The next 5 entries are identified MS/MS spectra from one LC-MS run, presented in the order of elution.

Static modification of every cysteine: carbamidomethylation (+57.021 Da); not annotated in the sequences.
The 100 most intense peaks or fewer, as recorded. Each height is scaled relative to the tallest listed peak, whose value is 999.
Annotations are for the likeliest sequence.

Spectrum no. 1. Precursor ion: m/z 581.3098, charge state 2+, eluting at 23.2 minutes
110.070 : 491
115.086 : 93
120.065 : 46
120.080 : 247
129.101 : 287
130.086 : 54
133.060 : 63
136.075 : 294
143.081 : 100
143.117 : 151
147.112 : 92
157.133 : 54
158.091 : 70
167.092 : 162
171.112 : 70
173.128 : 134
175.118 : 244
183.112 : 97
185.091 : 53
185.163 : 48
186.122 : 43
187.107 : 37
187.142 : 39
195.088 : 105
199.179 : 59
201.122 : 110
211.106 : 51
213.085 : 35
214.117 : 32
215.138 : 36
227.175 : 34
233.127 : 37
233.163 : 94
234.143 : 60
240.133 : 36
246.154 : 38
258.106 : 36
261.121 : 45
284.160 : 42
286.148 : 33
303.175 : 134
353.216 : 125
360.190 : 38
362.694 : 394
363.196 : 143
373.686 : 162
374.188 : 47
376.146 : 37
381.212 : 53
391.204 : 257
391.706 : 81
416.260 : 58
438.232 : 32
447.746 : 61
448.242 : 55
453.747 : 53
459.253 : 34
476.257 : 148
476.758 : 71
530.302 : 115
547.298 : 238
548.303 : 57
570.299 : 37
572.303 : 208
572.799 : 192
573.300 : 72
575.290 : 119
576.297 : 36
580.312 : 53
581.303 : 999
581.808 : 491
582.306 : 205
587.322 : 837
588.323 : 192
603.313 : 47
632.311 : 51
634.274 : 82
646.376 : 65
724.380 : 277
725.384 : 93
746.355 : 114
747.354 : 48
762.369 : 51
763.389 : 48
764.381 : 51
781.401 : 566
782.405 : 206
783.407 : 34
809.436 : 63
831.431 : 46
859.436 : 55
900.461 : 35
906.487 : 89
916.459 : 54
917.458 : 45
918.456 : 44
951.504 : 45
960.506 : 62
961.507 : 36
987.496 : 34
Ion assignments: 581.303: parent^2+, 587.322: y6, 781.401: y8, 581.808: parent^2+ isotope, 110.070: immonium H, 362.694: y7^2+, 724.380: y7, 391.204: y8^2+, 175.118: y1, 547.298: a6, 572.303: parent-18^2+, 782.405: y8 isotope, 582.306: parent^2+ 2nd isotope, 572.799: parent-18^2+ isotope, 588.323: y6 isotope, 167.092: int(GH-28), 143.117: int(GL-28), 476.257: y10^2+, 363.196: y7^2+ isotope, 303.175: y3, 353.216: a4, 575.290: b6, 530.302: y5, 746.355: b8, 195.088: int(GH), 183.112: a2, 725.384: y7 isotope, 391.706: y8^2+ isotope, 573.300: parent-18^2+ 2nd isotope, 476.758: y10^2+ isotope, 158.091: y1-17, 171.112: int(GL), 447.746: y9^2+, 416.260: y4, 548.303: a6 isotope, 859.436: b9, 916.459: b10, 381.212: b4, 211.106: b2, 764.381: y8-17, 632.311: b7, 747.354: b8 isotope, 951.504: y10, 917.458: b10 isotope, 918.456: b10 2nd isotope, 246.154: y2, 570.299: y6-17, 576.297: b6 isotope, 240.133: a3, 987.496: b11, 783.407: y8 2nd isotope, 286.148: y3-17, 438.232: b5
Sequence: [Gln->pyro-Glu]-QVGLGHGNLGAR [confident]
Molecular formula: C49H80N18O15
Mass error: -0.0 ppm
Explained intensity: 72%
Bond coverage: 10 of 11

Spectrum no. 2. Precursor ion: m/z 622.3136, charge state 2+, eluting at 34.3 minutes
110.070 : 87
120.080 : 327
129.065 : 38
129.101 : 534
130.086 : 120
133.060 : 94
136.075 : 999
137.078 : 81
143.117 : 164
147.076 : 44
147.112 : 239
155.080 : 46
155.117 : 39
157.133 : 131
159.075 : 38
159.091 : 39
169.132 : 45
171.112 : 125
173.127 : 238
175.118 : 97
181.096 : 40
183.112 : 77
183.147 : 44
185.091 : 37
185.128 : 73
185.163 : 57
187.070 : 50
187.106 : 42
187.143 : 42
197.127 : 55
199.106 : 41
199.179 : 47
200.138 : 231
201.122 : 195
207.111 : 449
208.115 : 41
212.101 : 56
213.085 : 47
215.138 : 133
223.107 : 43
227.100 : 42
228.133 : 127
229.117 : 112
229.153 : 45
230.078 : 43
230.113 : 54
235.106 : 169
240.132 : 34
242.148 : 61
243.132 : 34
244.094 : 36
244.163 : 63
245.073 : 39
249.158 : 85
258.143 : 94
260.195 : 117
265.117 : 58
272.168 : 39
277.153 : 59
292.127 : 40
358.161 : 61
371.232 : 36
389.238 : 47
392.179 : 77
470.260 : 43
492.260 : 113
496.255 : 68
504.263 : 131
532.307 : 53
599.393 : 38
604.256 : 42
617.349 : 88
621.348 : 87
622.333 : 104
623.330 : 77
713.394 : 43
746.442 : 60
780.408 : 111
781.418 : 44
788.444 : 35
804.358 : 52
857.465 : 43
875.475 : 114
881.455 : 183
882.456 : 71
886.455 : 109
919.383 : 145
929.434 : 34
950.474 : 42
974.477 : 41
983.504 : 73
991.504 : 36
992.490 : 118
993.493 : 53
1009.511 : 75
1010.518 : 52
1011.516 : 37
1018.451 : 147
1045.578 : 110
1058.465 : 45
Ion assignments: 136.075: immonium Y, 129.101: y1-18, 207.111: a2, 147.112: y1, 881.455: y7, 235.106: b2, 504.263: y4, 130.086: y1-17, 992.490: y8-17, 260.195: y2, 780.408: y6, 617.349: y5, 137.078: immonium Y isotope, 392.179: int(YID), 1009.511: y8, 882.456: y7 isotope, 496.255: y8-18^2+, 358.161: int(IDE), 993.493: y8-17 isotope, 1010.518: y8 isotope, 389.238: y3, 208.115: a2 isotope, 1011.516: y8 2nd isotope, 991.504: y8-18
Sequence: AYQTYIDELK [confident]
Molecular formula: C57H86N12O19
Mass error: -0.5 ppm
Explained intensity: 41%
Bond coverage: 8 of 9

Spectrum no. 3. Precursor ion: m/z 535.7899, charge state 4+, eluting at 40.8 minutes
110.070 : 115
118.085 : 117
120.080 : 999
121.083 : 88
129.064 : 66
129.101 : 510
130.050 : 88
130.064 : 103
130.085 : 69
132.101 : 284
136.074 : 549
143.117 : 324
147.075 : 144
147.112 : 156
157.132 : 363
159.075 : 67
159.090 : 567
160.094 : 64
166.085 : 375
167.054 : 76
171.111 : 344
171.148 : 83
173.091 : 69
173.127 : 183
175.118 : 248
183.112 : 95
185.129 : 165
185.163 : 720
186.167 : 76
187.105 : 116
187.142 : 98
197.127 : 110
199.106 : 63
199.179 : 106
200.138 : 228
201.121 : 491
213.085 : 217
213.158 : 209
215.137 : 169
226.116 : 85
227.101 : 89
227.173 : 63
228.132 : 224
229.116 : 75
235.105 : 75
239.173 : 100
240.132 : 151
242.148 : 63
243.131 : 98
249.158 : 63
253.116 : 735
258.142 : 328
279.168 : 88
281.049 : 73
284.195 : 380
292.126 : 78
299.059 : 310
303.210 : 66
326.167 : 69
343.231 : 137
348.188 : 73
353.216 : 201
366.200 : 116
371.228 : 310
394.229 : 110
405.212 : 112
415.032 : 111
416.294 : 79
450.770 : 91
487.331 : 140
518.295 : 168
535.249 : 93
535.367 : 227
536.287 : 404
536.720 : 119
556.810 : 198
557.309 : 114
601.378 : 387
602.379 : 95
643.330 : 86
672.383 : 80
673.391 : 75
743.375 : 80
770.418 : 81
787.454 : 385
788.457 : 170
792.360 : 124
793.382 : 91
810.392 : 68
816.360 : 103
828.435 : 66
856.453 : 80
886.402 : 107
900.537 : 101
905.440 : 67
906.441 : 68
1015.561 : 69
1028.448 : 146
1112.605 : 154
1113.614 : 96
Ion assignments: 185.163: a2, 159.090: immonium W, 601.378: y5, 787.454: y6, 175.118: y1, 200.138: y3-17^2+, 213.158: b2, 556.810: y9^2+, 788.457: y6 isotope, 1112.605: y9, 487.331: y4, 557.309: y9^2+ isotope, 394.229: y6^2+, 900.537: y7, 1113.614: y9 isotope, 602.379: y5 isotope, 450.770: y7^2+, 643.330: y16^3+, 770.418: y6-17, 416.294: y3, 186.167: a2 isotope, 1015.561: y8, 326.167: int(PDI), 303.210: y2, 160.094: immonium W isotope
Sequence: VINLDKESEPDIWNAIKR [confident]
Molecular formula: C95H154N26O30
Mass error: -0.9 ppm
Explained intensity: 26%
Bond coverage: 10 of 17

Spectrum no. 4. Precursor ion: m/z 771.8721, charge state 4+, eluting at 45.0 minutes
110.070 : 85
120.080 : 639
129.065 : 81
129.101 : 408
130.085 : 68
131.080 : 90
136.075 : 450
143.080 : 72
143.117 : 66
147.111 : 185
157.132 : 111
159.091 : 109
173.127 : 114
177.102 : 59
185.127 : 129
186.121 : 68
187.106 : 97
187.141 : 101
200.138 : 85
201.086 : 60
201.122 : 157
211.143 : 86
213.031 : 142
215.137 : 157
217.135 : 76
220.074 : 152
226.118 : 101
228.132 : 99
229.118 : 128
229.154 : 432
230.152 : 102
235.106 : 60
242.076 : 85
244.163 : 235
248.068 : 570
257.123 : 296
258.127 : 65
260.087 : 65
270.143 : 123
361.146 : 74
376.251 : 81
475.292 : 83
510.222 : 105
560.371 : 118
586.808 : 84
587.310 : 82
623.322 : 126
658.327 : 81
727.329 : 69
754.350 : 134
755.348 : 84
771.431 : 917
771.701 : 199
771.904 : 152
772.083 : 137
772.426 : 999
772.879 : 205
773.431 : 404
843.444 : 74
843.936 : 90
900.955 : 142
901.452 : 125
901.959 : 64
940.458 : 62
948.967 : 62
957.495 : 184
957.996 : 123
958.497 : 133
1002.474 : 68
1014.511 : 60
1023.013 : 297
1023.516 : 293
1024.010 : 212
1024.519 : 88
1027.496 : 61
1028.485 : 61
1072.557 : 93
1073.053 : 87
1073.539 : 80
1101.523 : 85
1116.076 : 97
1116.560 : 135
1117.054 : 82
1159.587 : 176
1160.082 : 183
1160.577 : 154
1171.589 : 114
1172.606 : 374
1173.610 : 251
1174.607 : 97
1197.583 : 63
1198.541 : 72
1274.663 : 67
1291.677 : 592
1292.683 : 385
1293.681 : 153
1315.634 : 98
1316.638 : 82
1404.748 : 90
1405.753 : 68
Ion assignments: 120.080: immonium F, 1291.677: y11, 248.068: b2, 136.075: immonium Y, 129.101: y1-18, 1292.683: y11 isotope, 1023.013: y18^2+, 1023.516: y18^2+ isotope, 1024.010: y18^2+ 2nd isotope, 147.111: y1, 957.495: y17^2+, 1160.082: y21^2+ isotope, 1159.587: y21^2+, 1160.577: y21^2+ 2nd isotope, 1293.681: y11 2nd isotope, 220.074: a2, 900.955: y16^2+, 958.497: y17^2+ 2nd isotope, 901.452: y16^2+ isotope, 957.996: y17^2+ isotope, 560.371: y5, 1116.076: y20^2+, 1072.557: y19^2+, 1404.748: y12, 1024.519: y18^2+ 3rd isotope, 1073.053: y19^2+ isotope, 242.076: int(DSG-18), 110.070: immonium H, 376.251: y3, 361.146: b3, 843.444: y15^2+, 1405.753: y12 isotope, 130.085: y1-17, 1274.663: y11-17, 260.087: int(DSG), 901.959: y16^2+ 2nd isotope, 948.967: y17-17^2+, 1014.511: y18-17^2+
Sequence: SCIDSGFSSVMIDGSHLPYEENVALTKK [confident]
Molecular formula: C133H210N34O46S2
Mass error: +0.4 ppm
Explained intensity: 43%
Bond coverage: 14 of 27

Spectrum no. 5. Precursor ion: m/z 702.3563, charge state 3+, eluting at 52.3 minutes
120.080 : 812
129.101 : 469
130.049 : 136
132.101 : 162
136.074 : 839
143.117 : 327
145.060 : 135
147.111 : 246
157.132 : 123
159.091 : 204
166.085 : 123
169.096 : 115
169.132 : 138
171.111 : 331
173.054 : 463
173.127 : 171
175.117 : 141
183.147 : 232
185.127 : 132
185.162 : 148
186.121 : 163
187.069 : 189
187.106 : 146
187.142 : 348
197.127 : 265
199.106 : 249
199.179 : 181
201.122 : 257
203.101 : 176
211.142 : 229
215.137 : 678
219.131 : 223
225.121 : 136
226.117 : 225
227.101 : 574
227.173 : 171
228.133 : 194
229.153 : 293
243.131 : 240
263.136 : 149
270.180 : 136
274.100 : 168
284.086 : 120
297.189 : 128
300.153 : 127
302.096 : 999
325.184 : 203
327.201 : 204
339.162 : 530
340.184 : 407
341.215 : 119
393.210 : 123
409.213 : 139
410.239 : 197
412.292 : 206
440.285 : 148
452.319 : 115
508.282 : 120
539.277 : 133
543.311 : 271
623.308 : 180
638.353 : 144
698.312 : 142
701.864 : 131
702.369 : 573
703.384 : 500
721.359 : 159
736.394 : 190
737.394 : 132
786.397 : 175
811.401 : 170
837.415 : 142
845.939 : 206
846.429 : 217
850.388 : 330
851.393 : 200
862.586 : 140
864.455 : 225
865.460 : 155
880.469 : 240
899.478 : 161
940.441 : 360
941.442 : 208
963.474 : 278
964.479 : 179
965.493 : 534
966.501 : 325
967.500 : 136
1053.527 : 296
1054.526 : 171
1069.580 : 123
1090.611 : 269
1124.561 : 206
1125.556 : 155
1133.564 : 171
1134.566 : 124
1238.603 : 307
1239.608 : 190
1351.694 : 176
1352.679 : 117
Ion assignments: 302.096: b3, 129.101: y1-18, 173.054: b2, 340.184: int(ELP), 940.441: y8, 1238.603: y11, 1053.527: y9, 963.474: b9-18, 147.111: y1, 941.442: y8 isotope, 845.939: y15^2+, 1124.561: y10, 1239.608: y11 isotope, 964.479: b9-18 isotope, 1351.694: y12, 1054.526: y9 isotope, 811.401: y7, 274.100: a3, 1125.556: y10 isotope, 698.312: y6, 837.415: y15-17^2+, 145.060: a2, 300.153: int(GEL), 284.086: b3-18, 341.215: int(LLN)
Sequence: DGELPELLNAIEIDNHGQK [confident]
Molecular formula: C90H145N25O33
Mass error: +1.6 ppm
Explained intensity: 27%
Bond coverage: 11 of 18

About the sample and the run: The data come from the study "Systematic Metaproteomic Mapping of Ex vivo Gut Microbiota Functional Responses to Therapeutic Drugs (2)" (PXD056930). Recorded for this sample: organism: human gut metagenome; material: feces (ex vivo cultured gut microbiota). Digested with trypsin. Peptides were fragmented with HCD and the spectra were recorded on Orbitrap Exploris 480.